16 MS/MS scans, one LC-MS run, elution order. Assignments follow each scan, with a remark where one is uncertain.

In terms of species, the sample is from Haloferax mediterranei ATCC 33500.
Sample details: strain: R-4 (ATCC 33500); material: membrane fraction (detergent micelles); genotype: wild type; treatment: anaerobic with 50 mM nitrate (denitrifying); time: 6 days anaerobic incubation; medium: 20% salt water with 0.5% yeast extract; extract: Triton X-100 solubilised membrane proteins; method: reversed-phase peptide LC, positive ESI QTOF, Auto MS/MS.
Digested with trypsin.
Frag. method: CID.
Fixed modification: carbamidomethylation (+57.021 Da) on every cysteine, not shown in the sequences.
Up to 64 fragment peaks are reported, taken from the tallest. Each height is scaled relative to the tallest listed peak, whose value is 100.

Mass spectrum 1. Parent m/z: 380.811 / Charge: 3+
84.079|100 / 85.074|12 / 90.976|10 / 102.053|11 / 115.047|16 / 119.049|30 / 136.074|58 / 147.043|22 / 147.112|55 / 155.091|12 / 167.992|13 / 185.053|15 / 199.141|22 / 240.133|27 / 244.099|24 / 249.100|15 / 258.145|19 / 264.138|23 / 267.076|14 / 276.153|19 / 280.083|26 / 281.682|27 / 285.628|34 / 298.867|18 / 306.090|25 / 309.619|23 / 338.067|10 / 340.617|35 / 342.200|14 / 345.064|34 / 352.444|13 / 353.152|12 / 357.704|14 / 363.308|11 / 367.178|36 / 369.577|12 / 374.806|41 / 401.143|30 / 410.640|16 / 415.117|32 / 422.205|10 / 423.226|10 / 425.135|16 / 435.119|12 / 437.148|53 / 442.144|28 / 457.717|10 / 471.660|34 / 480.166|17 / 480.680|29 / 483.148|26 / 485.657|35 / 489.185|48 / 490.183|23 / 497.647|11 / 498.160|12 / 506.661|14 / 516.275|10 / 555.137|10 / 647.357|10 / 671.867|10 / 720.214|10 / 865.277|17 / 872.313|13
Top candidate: none found
Precursor neutral mass: 1139.411 Da

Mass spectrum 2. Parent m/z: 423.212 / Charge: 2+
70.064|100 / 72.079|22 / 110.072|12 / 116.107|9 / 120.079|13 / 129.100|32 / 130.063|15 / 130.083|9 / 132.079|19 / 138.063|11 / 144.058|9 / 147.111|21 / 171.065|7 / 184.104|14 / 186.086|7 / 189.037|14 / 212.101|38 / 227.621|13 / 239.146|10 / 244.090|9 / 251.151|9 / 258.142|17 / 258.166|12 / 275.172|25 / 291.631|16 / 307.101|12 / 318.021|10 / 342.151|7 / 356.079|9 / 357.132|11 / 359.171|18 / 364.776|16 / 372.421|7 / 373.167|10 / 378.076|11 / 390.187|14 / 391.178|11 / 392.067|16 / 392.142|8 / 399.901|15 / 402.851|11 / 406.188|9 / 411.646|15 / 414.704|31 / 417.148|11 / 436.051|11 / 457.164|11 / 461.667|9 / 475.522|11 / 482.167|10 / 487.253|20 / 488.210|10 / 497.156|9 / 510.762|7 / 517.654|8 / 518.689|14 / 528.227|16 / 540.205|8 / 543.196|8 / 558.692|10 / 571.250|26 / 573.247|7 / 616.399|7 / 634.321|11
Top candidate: PNFPDQK (confidence 70%)
Precursor neutral mass: 844.409 Da
Ion assignments: 147.111 (y1 +K), 275.172 (y2 +Q), 487.253 (y4 +PD), 634.321 (y5 +F), 212.101 (b2 +PN), 359.171 (b3 +F), 571.250 (b5 +PD), 258.142 (y2-NH3), 373.167 (y3-NH3), 342.151 (b3-NH3), 414.704 (prec-NH3 2+), 70.064 (immonium P), 120.079 (immonium F)

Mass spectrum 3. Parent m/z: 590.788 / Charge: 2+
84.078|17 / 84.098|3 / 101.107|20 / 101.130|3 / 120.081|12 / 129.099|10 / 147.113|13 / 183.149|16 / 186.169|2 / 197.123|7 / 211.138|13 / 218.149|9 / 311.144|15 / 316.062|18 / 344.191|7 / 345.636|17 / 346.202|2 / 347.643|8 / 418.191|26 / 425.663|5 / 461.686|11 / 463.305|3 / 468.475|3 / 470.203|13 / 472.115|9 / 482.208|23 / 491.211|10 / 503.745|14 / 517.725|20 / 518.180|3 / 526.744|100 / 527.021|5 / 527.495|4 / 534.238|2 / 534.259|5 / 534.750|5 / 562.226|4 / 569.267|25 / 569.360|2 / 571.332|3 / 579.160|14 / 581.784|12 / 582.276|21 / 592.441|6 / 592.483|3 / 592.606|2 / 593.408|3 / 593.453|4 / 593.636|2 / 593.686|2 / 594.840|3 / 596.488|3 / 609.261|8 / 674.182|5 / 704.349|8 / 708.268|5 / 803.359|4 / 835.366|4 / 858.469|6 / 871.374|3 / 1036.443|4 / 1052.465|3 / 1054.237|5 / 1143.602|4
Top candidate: IPVFNPEQAK with a calcium ion in place of two protons (+37.947 Da); the site is not settled (confidence 50%)
Precursor neutral mass: 1179.561 Da
Ion assignments: 147.113 (y1 +K), 218.149 (y2 +A), 346.202 (y3 +Q), 871.374 (y7), 534.238 (y9 2+ +PV), 571.332 (b5), 835.366 (b7 +PE[+37.9469]), 183.149 (a2), 581.784 (prec-H2O 2+), 582.276 (prec-NH3 2+), 101.107 (immonium K), 120.081 (immonium F)

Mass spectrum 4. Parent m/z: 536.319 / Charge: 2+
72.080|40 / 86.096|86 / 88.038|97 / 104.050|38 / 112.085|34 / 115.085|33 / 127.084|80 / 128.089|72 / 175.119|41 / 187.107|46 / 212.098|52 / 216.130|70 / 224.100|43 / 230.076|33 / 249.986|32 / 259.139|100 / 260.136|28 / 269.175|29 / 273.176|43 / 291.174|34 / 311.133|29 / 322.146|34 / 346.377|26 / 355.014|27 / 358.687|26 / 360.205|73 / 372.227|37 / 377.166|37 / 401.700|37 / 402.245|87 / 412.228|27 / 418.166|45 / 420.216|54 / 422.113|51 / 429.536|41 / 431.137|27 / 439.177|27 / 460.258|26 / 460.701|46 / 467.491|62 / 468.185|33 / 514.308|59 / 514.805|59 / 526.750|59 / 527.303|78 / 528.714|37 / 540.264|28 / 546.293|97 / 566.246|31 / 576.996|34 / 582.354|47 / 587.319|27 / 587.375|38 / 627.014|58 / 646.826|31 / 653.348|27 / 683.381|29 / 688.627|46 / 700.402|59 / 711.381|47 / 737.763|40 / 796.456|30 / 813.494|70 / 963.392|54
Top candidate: SK[+43.0058]INALLNR (confidence 75%); or [+43.0058]-SKINALLNR (confidence 15%)
Too few site-determining ions to place the modification firmly.
Precursor neutral mass: 1070.623 Da
Ion assignments (first sequence): 175.119 (y1 +R), 402.245 (y3 +LN), 700.402 (y6 +NAL), 813.494 (y7 +I), 259.139 (b2 +SK[+43.0058]), 372.227 (b3 +I), 683.381 (y6-NH3), 796.456 (y7-NH3), 527.303 (prec-H2O 2+), 86.096 (immonium L/I), 112.085 (immonium R-NH3)

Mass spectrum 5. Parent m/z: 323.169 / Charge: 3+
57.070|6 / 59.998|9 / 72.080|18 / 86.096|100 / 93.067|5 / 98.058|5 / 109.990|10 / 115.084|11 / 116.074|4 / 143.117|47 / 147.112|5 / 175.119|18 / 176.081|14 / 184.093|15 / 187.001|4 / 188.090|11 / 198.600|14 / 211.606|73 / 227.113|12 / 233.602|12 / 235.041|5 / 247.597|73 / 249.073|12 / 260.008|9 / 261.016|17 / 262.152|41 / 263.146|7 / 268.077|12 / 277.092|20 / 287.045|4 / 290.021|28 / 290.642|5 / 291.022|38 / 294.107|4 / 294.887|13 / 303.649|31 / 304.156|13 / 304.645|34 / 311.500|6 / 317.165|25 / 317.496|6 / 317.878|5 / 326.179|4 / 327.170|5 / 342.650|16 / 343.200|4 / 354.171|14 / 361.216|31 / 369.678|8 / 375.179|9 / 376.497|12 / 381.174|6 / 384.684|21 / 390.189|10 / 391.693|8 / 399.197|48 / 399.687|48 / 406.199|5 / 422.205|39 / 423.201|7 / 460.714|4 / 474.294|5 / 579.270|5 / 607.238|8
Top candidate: GLIGDIVSR with a calcium ion in place of two protons (+37.947 Da); the site is not settled (confidence 90%)
Precursor neutral mass: 966.485 Da
Ion assignments: 175.119 (y1 +R), 262.152 (y2 +S), 361.216 (y3 +V), 474.294 (y4 +I), 342.650 (y6 2+ +GD[+37.9469]), 399.197 (y7 2+ +I), 390.189 (y7-H2O 2+), 143.117 (a2), 317.165 (prec-H2O 3+), 317.496 (prec-NH3 3+), 72.080 (immonium V), 86.096 (immonium L/I)

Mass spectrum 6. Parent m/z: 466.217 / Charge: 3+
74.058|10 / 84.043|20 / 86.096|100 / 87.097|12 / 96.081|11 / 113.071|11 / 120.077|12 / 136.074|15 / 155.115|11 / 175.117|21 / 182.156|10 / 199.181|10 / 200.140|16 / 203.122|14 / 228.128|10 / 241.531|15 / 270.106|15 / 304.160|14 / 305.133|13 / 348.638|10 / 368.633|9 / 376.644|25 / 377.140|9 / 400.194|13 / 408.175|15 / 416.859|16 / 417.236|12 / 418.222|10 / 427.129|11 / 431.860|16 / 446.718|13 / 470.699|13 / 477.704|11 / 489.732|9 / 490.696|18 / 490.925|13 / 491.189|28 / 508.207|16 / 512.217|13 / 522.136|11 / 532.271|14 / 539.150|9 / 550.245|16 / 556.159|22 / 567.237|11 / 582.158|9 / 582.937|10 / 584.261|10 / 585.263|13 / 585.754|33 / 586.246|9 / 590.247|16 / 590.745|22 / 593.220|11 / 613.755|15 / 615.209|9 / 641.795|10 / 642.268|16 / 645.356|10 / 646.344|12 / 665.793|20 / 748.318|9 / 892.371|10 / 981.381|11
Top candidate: NIIEEDLDIER and a calcium ion in place of two protons (+37.947 Da), position not fixed by the fragments (confidence 75%)
Precursor neutral mass: 1395.629 Da
Ion assignments: 175.117 (y1 +R), 304.160 (y2 +E), 532.271 (y4 +DI), 645.356 (y5 +L), 641.795 (y10 2+), 508.207 (b4), 200.140 (a2), 86.096 (immonium L/I)

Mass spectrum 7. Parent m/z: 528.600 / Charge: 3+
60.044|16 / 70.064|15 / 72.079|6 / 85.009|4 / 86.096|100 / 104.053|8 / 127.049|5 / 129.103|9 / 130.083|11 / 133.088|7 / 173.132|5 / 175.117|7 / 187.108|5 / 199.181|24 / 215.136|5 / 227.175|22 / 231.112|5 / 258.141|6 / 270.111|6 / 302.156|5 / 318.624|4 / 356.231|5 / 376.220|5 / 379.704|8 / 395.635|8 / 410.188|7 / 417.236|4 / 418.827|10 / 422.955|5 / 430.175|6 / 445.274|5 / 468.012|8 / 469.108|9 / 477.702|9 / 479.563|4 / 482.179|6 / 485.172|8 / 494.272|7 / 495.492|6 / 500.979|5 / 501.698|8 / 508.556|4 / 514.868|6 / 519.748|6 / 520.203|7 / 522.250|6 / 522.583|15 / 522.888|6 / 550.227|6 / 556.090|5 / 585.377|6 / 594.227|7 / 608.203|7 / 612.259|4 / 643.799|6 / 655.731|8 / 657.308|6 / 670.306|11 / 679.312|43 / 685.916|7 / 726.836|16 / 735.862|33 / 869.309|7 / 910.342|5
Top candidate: none found
Precursor neutral mass: 1582.778 Da

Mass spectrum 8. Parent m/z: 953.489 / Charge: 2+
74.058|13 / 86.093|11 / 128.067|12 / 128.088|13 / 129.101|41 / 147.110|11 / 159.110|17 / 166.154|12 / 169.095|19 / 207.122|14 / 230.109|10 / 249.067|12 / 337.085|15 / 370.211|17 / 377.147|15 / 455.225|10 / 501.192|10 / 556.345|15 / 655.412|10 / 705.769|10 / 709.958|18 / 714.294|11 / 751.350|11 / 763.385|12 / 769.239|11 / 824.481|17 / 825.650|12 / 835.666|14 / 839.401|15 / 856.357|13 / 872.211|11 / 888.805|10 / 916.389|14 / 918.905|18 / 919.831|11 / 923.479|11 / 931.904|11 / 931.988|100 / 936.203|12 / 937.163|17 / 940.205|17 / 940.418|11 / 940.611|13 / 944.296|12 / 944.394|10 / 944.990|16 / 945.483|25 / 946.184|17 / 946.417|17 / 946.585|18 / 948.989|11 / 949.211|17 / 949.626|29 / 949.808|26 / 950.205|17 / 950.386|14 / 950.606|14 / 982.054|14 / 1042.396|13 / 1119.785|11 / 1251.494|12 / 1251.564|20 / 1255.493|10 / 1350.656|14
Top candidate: unknown
Precursor neutral mass: 1904.963 Da

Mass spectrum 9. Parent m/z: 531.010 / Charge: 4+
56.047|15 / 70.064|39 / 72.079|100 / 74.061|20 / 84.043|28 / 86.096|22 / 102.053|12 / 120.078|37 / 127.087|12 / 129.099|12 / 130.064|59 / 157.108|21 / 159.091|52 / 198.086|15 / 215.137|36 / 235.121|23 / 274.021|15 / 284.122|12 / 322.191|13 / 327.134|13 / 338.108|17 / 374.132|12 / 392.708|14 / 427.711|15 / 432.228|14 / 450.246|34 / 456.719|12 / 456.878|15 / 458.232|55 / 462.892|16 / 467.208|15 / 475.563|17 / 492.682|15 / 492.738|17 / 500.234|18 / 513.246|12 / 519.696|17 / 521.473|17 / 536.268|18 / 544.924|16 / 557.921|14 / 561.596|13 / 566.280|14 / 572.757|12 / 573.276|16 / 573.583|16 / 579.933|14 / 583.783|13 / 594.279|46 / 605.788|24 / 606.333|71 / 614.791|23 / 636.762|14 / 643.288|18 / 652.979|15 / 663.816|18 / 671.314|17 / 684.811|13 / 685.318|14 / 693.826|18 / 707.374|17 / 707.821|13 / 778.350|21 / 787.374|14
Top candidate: unidentified
Precursor neutral mass: 2120.011 Da

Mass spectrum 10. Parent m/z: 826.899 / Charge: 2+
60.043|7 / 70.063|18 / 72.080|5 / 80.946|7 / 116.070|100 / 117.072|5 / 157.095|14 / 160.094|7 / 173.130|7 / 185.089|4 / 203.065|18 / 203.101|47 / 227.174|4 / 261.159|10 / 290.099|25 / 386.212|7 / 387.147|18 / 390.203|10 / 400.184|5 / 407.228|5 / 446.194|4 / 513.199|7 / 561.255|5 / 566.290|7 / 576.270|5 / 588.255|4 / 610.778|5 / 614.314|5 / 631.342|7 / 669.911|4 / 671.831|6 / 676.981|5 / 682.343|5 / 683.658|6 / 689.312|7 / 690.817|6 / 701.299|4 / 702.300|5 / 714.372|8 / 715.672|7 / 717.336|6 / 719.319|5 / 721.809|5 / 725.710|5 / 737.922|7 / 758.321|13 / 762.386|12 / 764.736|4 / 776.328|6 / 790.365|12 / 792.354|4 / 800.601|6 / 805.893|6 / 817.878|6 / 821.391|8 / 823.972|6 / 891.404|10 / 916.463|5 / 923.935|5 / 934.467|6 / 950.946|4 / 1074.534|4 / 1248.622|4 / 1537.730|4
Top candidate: LFEQLMTAGTGVSDSP (confidence 99%)
Theoretical neutral mass: 1651.7763 Da | Cleavages seen: 10 of 15 | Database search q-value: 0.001 | Precursor neutral mass: 1651.783 Da | Order taken from the database: L1-F2, Q4-L5, G9-T10, G11-V12, S13-D14
Ion assignments: 116.070 (y1 +P), 203.101 (y2 +S), 561.255 (y6), 719.319 (y8 +GT), 790.365 (y9 +A), 891.404 (y10 +T), 261.159 (b2 +LF), 390.203 (b3 +E), 631.342 (b5 +QL), 762.386 (b6 +M), 934.467 (b8 +TA), 1248.622 (b12), 1537.730 (b15 +SDS), 185.089 (y2-H2O), 387.147 (y4-H2O), 701.299 (y8-H2O), 614.314 (b5-NH3), 916.463 (b8-H2O), 1074.534 (b10-H2O), 817.878 (prec-H2O 2+), 157.095 (int. GV), 203.065 (int. SD), 290.099 (int. SDS), 60.043 (immonium S), 70.063 (immonium P), 72.080 (immonium V), 117.072 (y1 isotope)

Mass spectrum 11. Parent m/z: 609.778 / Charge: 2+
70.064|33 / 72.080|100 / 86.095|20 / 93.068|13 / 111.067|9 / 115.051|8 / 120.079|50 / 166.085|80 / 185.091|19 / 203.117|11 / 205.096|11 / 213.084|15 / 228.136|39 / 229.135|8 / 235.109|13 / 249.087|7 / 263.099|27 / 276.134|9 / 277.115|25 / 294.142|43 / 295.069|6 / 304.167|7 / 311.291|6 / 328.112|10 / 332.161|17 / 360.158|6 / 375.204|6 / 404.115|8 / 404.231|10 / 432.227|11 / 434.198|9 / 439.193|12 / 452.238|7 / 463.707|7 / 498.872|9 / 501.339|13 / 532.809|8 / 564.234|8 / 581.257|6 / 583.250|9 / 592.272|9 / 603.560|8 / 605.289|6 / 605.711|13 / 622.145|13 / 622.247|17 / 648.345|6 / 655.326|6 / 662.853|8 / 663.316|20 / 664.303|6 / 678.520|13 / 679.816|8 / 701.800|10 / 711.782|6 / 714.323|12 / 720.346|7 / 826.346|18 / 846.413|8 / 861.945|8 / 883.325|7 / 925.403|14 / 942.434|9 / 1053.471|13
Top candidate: FDPDFGFVQF (confidence 99%)
Theoretical neutral mass: 1217.5393 Da | Cleavages seen: 6 of 9 | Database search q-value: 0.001 | Precursor neutral mass: 1217.541 Da | Order taken from the database: F1-D2, D4-F5, G6-F7
Ion assignments: 166.085 (y1 +F), 294.142 (y2 +Q), 263.099 (b2 +FD), 360.158 (b3 +P), 622.247 (b5 +DF), 826.346 (b7 +GF), 925.403 (b8 +V), 1053.471 (b9 +Q), 276.134 (y2-H2O), 277.115 (y2-NH3), 235.109 (a2), 332.161 (a3), 185.091 (int. DP-CO), 205.096 (int. FG), 213.084 (int. DP), 328.112 (int. DPD), 70.064 (immonium P), 72.080 (immonium V), 120.079 (immonium F)

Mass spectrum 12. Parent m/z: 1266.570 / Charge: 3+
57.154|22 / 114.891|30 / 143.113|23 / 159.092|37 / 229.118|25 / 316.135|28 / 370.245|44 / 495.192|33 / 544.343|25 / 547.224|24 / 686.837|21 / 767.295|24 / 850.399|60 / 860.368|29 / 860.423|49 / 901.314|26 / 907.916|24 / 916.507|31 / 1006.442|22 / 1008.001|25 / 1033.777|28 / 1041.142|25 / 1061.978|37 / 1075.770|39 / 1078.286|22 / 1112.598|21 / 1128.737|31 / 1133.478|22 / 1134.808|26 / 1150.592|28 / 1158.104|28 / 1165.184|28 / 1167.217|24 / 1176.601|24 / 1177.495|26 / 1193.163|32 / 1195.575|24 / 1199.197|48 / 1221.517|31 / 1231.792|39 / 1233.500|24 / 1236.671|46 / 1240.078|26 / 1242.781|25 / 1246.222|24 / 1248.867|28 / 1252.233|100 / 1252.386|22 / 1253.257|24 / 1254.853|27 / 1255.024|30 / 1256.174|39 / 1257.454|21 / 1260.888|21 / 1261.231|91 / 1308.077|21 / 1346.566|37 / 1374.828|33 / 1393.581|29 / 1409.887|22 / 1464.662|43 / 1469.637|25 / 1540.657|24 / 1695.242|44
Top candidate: LGGGLTMDDIK[+43.0058]NWWSEHDGSWTVGHDPESQLMR (confidence 30%)
Precursor neutral mass: 3796.688 Da
Ion assignments: 860.423 (y7), 850.399 (y15 2+), 907.916 (y16 2+ +D), 1177.495 (y20 2+), 860.368 (b9), 1469.637 (b26 2+), 1260.888 (prec-NH3 3+), 159.092 (immonium W), 1261.231 (prec-NH3 3+ isotope)

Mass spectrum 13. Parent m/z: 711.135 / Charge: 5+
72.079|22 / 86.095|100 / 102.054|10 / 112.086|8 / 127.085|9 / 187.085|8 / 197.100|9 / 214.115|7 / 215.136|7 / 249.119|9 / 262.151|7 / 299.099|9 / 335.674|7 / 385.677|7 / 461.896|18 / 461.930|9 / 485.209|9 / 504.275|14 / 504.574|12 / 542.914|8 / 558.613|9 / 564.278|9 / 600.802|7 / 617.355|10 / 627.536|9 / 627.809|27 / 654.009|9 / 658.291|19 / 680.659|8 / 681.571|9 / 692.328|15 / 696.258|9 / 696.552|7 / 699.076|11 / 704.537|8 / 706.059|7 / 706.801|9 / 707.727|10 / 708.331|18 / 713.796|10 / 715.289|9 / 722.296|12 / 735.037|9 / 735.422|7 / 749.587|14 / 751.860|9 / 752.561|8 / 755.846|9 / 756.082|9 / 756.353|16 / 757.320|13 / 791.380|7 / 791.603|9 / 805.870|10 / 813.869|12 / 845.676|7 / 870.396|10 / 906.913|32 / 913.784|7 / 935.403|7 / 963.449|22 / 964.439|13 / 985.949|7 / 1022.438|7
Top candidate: ARAEEIRQDGQEQADDIIAAAESDAENILESR + a calcium ion in place of two protons (+37.947 Da) (site open) (confidence 40%)
Precursor neutral mass: 3550.639 Da
Ion assignments: 262.151 (y2 +SR), 504.275 (y4 +LE), 617.355 (y5 +I), 485.209 (y8 2+ +AE[+37.9469]N), 757.320 (y14 2+), 813.869 (y15 2+ +I), 870.396 (y16 2+ +I), 335.674 (b6 2+), 627.809 (b11 2+), 692.328 (b12 2+ +E), 461.896 (b12 3+), 756.353 (b13 2+ +Q), 504.574 (b13 3+), 906.913 (b16 2+ +ADD), 963.449 (b17 2+ +I), 707.727 (prec-NH3 5+), 214.115 (int. AAA), 86.095 (immonium L/I), 102.054 (immonium E), 112.086 (immonium R-NH3)

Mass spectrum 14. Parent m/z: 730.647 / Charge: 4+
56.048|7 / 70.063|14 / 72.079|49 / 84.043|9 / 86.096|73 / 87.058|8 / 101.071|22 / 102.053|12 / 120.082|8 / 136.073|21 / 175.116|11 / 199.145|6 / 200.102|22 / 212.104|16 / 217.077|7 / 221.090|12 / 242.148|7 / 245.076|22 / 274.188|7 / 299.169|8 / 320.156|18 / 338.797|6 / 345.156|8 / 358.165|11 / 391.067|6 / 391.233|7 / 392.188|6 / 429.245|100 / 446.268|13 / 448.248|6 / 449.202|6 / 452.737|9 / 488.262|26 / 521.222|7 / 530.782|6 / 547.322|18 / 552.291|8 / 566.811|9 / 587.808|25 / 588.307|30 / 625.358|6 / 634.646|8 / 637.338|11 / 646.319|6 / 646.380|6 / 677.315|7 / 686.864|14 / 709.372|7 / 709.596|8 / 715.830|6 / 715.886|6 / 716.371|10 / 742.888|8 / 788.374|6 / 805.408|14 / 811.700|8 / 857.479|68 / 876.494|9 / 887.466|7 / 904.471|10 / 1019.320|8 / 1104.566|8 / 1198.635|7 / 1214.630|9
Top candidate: [+43.0058]-YLKDLEVAQAVVGYIDELPNVTATVR (confidence 80%)
Precursor neutral mass: 2918.559 Da
Ion assignments: 175.116 (y1 +R), 274.188 (y2 +V), 446.268 (y4 +AT), 547.322 (y5 +T), 646.380 (y6 +V), 857.479 (y8 +PN), 429.245 (y8 2+), 1214.630 (y11 +DEL), 320.156 (b2 +[+43.0058]-YL), 448.248 (b3 +K), 805.408 (b6 +DLE), 904.471 (b7 +V), 452.737 (b7 2+), 488.262 (b8 2+ +A), 552.291 (b9 2+ +Q), 587.808 (b10 2+ +A), 637.338 (b11 2+ +V), 686.864 (b12 2+ +V), 788.374 (b6-NH3), 887.466 (b7-NH3), 199.145 (int. VV), 200.102 (int. AQ), 221.090 (int. GY), 245.076 (int. DE), 299.169 (int. VAQ), 449.202 (int. GYID), 521.222 (int. YIDE), 70.063 (immonium P), 72.079 (immonium V), 84.043 (immonium E-H2O), 86.096 (immonium L/I), 101.071 (immonium Q), 102.053 (immonium E), 136.073 (immonium Y), 588.307 (b10 2+ isotope)

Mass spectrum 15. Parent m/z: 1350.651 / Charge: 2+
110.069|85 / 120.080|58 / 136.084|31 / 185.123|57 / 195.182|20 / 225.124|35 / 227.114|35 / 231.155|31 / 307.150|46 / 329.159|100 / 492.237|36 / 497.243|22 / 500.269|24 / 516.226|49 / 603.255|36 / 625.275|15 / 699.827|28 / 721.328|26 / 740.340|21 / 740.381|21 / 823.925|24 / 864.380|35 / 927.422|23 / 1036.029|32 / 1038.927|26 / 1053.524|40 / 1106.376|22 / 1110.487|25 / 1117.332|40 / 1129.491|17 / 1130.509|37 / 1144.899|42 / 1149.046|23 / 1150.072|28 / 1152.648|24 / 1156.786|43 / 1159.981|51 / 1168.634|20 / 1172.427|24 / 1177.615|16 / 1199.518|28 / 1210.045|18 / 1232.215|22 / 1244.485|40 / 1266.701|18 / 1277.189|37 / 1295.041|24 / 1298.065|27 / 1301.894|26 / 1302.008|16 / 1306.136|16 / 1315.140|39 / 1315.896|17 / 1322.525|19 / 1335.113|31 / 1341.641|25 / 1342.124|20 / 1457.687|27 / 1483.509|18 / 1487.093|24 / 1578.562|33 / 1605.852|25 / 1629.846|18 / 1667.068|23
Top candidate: RGDPANEILSFAGEIDADLISMGTHA (confidence 80%)
Precursor neutral mass: 2699.287 Da
Ion assignments: 227.114 (y2 +HA), 516.226 (y5 +MGT), 603.255 (y6 +S), 1130.509 (y11), 329.159 (b3 +RGD), 497.243 (b5 +PA), 740.340 (b7 +NE), 1053.524 (b10 +ILS), 1457.687 (b14), 1306.136 (b25 2+), 927.422 (b18-H2O 2+), 1150.072 (b22-NH3 2+), 1341.641 (prec-H2O 2+), 1342.124 (prec-NH3 2+), 110.069 (immonium H), 120.080 (immonium F)

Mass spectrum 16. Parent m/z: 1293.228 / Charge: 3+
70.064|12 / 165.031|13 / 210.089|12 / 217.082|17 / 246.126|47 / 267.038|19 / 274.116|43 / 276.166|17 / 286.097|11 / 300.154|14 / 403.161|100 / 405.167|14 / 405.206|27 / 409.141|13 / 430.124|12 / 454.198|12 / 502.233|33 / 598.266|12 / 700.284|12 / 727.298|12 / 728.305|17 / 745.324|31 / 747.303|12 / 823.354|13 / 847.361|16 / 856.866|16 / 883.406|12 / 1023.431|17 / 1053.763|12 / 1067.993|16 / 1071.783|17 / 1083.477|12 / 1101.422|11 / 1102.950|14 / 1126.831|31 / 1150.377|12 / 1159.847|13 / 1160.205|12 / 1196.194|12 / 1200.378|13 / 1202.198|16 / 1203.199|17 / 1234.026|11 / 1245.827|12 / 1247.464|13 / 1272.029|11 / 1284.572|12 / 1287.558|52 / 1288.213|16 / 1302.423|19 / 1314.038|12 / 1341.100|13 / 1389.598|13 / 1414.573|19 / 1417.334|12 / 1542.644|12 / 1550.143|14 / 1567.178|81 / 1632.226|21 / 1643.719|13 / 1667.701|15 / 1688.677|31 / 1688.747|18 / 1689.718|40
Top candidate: SWEVNEPEELETVLETLEGIQDEFNSSQSDETR with a calcium ion in place of two protons (+37.947 Da); the site is not settled (confidence 40%)
Precursor neutral mass: 3876.662 Da
Ion assignments: 276.166 (y2 +TR), 405.206 (y3 +E), 1023.431 (y9), 1414.573 (y12 +DEF), 1542.644 (y13 +Q), 856.866 (y15 2+ +GI), 1389.598 (y24 2+), 1567.178 (y27 2+ +PEE), 1688.747 (y29 2+ +NE), 274.116 (b2 +SW), 403.161 (b3 +E), 502.233 (b4 +V), 745.324 (b6 +NE), 1102.950 (y19-H2O 2+), 598.266 (b5-H2O), 727.298 (b6-H2O), 246.126 (a2), 1287.558 (prec-NH3 3+), 300.154 (int. LEG), 70.064 (immonium P)